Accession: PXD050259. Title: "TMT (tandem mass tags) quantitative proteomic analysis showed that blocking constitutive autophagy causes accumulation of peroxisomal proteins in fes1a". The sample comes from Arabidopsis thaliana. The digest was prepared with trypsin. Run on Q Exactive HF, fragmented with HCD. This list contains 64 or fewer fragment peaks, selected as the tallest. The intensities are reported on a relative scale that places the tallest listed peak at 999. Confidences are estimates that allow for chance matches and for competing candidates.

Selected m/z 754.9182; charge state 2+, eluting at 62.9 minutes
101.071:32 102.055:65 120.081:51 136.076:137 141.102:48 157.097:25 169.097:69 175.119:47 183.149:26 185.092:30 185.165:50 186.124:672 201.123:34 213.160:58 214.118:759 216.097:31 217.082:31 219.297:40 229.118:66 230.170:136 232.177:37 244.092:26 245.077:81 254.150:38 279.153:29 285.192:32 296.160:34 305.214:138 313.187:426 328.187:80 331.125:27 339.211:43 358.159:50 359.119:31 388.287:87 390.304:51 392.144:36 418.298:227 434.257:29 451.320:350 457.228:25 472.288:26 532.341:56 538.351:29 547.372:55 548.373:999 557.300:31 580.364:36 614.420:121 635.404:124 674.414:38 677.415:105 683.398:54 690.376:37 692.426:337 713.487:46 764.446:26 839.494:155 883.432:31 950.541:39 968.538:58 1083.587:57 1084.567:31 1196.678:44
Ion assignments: 451.320 = y1, 548.373 = y2, 635.404 = y3, 692.426 = y4, 839.494 = y5, 968.538 = y6, 214.118 = b2, 313.187 = b3, 674.414 = y4-H2O, 296.160 = b3-NH3, 186.124 = a2, 285.192 = a3, 157.097 = int. SP-CO, 185.092 = int. SP, 185.165 = int. VL-CO, 201.123 = int. LD-CO, 213.160 = int. VL, 217.082 = int. DE-CO, 229.118 = int. LD, 245.077 = int. DE, 328.187 = int. VLD, 358.159 = int. LDE, 392.144 = int. DEF, 457.228 = int. VLDE, 102.055 = Imm-E, 120.081 = Imm-F, 305.214 = whole tag
Top candidate: NVVLDEFGSPK[+304.2071]
Confidence: 99%
Formula: C62[13C]7H110N14[15N]2O21; Calculated monoisotopic mass: 1507.8207 Da; Matched intensity: 70%; Bonds covered: 8 of 10; Observed mass: 1507.822 Da; Residues whose order the peaks leave open: N1-V2, L4-D5